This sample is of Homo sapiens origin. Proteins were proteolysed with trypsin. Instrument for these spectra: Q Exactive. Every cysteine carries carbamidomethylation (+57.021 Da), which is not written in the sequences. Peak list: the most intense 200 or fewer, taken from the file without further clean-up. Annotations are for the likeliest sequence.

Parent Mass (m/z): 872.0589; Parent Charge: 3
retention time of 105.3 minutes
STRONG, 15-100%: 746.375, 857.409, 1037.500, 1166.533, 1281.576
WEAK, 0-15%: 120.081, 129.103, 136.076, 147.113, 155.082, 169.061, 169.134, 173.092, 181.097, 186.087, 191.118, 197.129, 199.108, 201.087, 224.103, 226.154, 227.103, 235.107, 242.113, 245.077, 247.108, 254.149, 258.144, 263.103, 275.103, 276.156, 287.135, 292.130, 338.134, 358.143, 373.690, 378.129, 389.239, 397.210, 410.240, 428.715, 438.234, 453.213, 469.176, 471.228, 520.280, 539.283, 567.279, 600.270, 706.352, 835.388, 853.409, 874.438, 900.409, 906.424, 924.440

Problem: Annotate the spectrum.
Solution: [(147.113, "y1 +K"), (276.156, "y2 +E"), (389.239, "y3 +L"), (520.280, "y4 +M"), (746.375, "y6 +PE"), (373.690, "y6^2+"), (874.438, "y7 +Q"), (1037.500, "y8 +Y"), (1166.533, "y9 +E"), (1281.576, "y10 +D"), (186.087, "b2 +AN"), (287.135, "b3 +T"), (471.228, "b5 +PS"), (853.409, "b9"), (924.440, "b10 +A"), (129.103, "y1-H2O"), (258.144, "y2-H2O"), (857.409, "y7-NH3"), (428.715, "y7-H2O^2+"), (169.061, "b2-NH3"), (453.213, "b5-H2O"), (706.352, "b8-H2O"), (835.388, "b9-H2O"), (906.424, "b10-H2O"), (155.082, "int(GP)"), (169.134, "int(PV-CO)"), (173.092, "int(EA-CO)"), (181.097, "int(TP-H2O)"), (197.129, "int(PV)"), (199.108, "int(TP)"), (201.087, "int(EA)"), (224.103, "int(PSG-H2O)"), (227.103, "int(PE)"), (235.107, "int(FD-CO)"), (242.113, "int(PSG)"), (245.077, "int(DE)"), (254.149, "int(GPV)"), (263.103, "int(FD)"), (292.130, "int(YQ)"), (358.143, "int(PEM)"), (378.129, "int(DFD)"), (397.210, "int(PVEA)"), (438.234, "int(PSGPV)"), (567.279, "int(PSGPVE)"), (600.270, "int(PEMLE)"), (120.081, "immonium F"), (136.076, "immonium Y")]

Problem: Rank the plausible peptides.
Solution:
* ANTPSGPVEAFDFDEYQPEMLEK - 0.99

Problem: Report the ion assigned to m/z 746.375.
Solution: The annotation at m/z 746.375 is y6, which stands for the last 6 residues (PEMLEK), charge 1+.

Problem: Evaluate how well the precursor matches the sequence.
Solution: theoretical_mz=872.0600; error=-1.2 ppm.

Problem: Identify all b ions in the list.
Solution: b2, b3, b5, b9 and b10.

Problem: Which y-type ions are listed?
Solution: y1, y2, y3, y4, y6, y7, y8, y9 and y10.